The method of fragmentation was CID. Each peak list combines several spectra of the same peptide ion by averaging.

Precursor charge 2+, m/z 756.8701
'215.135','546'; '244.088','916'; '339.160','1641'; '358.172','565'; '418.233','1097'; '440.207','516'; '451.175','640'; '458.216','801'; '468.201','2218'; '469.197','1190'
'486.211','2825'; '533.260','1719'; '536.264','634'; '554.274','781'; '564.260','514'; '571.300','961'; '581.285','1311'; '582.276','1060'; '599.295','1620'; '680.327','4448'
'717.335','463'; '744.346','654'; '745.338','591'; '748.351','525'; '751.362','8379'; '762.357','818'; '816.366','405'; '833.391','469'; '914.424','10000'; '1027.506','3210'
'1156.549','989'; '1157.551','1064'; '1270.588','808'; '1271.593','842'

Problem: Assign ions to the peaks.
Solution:
- 215.135: a2
- 244.088: internal NE
- 339.160: b3-H2O
- 418.233: y4
- 458.216: a4
- 468.201: b4-H2O
- 469.197: b4-H2O 13C
- 486.211: b4
- 533.260: y5
- 571.300: a5
- 581.285: b5-H2O
- 599.295: b5
- 680.327: y6
- 744.346: b6-H2O
- 745.338: b6-H2O 13C
- 748.351: precursor-NH3 2+
- 751.362: y7
- 762.357: b6
- 816.366: b7-NH3
- 833.391: b7
- 914.424: y8
- 1027.506: y9
- 1156.549: y10
- 1157.551: y10 13C
- 1270.588: y11
- 1271.593: y11 13C

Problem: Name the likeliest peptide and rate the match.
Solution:
* ELNELYAFDAATR	almost certain

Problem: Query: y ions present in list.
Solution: y4, y5, y6, y7, y8, y9, y10 and y11.